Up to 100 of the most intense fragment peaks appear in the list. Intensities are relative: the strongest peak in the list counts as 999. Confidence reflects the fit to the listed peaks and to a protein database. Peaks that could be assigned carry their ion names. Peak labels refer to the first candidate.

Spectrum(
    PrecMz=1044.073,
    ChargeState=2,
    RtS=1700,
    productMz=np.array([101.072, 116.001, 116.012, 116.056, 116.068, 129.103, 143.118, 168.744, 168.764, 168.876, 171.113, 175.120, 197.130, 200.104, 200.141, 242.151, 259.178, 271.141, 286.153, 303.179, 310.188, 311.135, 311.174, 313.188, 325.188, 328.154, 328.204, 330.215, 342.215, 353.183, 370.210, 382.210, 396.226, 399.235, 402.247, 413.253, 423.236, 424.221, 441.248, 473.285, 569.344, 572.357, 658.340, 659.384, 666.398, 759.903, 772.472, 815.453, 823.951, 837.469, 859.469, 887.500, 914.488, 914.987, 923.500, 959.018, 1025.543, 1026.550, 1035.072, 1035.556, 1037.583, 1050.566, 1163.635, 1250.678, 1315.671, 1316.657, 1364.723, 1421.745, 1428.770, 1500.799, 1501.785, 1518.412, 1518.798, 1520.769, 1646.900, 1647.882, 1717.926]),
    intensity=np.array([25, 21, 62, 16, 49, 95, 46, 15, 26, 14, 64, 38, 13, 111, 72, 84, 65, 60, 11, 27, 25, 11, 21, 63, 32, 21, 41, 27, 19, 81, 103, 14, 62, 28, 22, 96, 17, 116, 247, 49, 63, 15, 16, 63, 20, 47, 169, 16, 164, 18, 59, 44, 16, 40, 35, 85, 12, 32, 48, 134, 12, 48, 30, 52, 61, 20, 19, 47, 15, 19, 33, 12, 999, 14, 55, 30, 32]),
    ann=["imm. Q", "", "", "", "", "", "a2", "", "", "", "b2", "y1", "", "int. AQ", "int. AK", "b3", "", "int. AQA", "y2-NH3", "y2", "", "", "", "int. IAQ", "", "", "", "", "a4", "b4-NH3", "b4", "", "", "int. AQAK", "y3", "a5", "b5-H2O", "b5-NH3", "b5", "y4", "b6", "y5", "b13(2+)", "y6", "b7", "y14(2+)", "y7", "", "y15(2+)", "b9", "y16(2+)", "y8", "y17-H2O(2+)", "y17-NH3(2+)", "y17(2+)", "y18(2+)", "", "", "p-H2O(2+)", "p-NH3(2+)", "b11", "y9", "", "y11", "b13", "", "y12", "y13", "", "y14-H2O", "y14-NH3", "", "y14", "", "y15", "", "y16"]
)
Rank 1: GIAQAKPGNSLYDISVAVQR 0.99
Modifications: none
Formula: C91H151N27O29
Theoretical neutral mass: 2086.1171 Da
Matched intensity: 82%
Cleavages seen: 17 of 19
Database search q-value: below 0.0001
From protein: Methionine aminopeptidase (map, Q72CF9)
Position in protein: 138-157
Measured neutral mass: 2086.131 Da
Residues the ladder does not order: G1-I2, S10-L11

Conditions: Organisms in this study: Nitratidesulfovibrio vulgaris str. Hildenborough and Methanococcus maripaludis S2. Stationary-phase cells pelleted, washed, sonicated in Tris; 100 µg protein reduced, alkylated and trypsin-digested by protein aggregation capture; peptides analysed by EASY nanoLC1000 with Orbitrap Exploris 480 MS/MS, label-free. The sample: material: whole cells; medium: CCMA medium, anaerobic, 37 °C; time: stationary phase. The protein sample was treated with trypsin for digestion. Peptides were fragmented with HCD and the spectra were recorded on Orbitrap Exploris 480.